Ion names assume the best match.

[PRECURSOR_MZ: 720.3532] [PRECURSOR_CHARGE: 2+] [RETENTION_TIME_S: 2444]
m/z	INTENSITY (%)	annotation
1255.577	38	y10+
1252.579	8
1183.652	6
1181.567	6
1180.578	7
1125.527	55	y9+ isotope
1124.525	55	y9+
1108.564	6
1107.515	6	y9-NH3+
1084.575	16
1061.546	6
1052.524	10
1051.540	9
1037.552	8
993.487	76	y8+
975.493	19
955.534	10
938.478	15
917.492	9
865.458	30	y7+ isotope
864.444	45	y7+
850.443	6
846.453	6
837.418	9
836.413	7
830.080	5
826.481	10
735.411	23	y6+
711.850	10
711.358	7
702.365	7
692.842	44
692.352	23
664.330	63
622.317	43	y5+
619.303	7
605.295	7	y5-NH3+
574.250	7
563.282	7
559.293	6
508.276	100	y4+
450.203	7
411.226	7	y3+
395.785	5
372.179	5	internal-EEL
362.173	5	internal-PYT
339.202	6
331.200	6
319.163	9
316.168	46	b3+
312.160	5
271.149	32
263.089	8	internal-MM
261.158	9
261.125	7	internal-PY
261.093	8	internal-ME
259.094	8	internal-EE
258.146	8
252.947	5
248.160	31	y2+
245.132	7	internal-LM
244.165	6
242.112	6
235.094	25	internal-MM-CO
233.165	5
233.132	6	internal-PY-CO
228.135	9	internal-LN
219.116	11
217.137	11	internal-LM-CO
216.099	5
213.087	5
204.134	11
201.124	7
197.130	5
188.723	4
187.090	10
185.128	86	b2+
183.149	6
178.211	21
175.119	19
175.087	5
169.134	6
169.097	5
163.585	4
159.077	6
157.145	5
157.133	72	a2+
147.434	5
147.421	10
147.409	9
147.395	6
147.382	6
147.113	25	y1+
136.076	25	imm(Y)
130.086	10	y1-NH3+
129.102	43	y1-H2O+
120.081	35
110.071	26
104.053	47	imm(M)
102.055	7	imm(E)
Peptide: ALMMEELNPYTK
Match probability: 0.90
Modifications: none; Elemental formula: C63H102N14O20S2; Theoretical neutral mass: 1438.6836 Da; Explained intensity: 58%; Cleavages seen: 10 of 11; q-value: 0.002; Precursor neutral mass: 1438.692 Da; Order not fixed by the main ion series: A1-L2

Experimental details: Experimental condition: run type: standard; material: synthetic tryptic peptide pool. Spectra were acquired by HCD fragmentation; the instrument was Orbitrap Fusion ETD. The peptides are synthetic standards.